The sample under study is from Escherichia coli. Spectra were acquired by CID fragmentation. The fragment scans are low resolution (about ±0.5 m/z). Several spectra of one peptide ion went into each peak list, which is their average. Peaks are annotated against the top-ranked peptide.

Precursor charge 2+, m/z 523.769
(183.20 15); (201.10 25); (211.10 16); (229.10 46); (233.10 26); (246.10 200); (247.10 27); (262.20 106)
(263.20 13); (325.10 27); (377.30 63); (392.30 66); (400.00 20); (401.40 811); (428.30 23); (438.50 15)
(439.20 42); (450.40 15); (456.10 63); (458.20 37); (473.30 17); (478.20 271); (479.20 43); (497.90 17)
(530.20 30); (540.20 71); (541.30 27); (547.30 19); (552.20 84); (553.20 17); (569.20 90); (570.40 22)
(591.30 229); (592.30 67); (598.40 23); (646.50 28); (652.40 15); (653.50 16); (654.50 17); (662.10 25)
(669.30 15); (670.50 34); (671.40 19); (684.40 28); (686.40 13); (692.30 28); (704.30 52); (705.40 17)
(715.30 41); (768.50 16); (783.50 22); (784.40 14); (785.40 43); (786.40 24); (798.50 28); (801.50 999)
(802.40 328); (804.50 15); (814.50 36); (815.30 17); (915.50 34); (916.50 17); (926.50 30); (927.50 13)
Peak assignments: 262.20 = y2; 377.30 = y3; 478.20 = y4; 591.30 = y5; 801.50 = y7; 401.40 = y7^2; 915.50 = y8; 246.10 = b2; 456.10 = b4; 569.20 = b5; 670.50 = b6; 785.40 = b7; 783.50 = y7-H2O; 229.10 = b2-NH3; 325.10 = b3-H2O; 439.20 = b4-NH3; 552.20 = b5-NH3; 479.20 = y4 isotope; 553.20 = b5-NH3 isotope; 592.30 = y5 isotope; 671.40 = b6 isotope; 786.40 = b7 isotope; 802.40 = y7 isotope; 916.50 = y8 isotope
Likeliest peptide: MNPLLTDSR, 0.99
PTMs: none
Molecular formula: C43H75N13O15S
Theoretical neutral mass: 1045.5226 Da
Bonds covered: 6 of 8
Organism: Escherichia coli
Order not shown by the fragments: P3-L4, S8-R9